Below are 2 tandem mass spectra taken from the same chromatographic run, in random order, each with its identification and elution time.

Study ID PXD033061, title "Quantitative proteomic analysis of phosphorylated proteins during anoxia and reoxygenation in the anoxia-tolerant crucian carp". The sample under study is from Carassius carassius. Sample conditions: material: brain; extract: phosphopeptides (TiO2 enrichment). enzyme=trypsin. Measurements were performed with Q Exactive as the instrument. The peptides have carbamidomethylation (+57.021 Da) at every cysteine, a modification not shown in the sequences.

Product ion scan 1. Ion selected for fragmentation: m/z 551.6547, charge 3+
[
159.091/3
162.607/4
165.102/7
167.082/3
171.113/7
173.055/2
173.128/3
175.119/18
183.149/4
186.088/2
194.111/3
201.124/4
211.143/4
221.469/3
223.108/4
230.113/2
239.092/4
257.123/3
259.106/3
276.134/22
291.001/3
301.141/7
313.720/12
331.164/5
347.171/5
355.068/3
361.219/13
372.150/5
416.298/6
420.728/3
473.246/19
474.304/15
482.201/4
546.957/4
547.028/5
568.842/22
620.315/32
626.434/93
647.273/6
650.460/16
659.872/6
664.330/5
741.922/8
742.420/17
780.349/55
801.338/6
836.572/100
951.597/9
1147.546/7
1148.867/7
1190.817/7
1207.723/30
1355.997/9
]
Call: AVFQAGQDPLPILKR
Match confidence: high
Could also be: n/a
Matched peaks:
836.57,y7
626.43,y5
1207.72,y11
276.13,internal FQ
568.84,y10^2
175.12,y1
313.72,y5^2
951.60,y8
741.92,y13^2
171.11,b2
659.87,y12-NH3^2
416.30,y3
347.17,internal FQA
372.15,internal AGQD
211.14,internal PL
183.15,internal PL-CO
257.12,internal QAG
186.09,internal GQ
RT (min): 88.7

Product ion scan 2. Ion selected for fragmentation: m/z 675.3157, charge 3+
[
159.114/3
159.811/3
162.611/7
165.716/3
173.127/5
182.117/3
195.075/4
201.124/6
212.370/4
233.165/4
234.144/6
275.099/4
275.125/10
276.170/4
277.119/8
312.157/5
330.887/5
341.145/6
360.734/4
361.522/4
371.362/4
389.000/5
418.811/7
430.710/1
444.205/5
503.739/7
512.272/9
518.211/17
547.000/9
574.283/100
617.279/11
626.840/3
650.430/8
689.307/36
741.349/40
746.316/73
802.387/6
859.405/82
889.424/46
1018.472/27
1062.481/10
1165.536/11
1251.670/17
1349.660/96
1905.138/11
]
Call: HHNEVELFESIDPNESK
Match confidence: high
Could also be: n/a
Matched peaks:
574.28,y5
859.41,b7
746.32,b6
889.42,y8
689.31,y6
1018.47,y9
518.21,b4
1165.54,y10
617.28,b5
275.13,b2
277.12,internal FE
503.74,b8^2
201.12,internal SI
802.39,y7
341.15,internal PNE
234.14,y2
173.13,internal SI-CO
RT (min): 69.2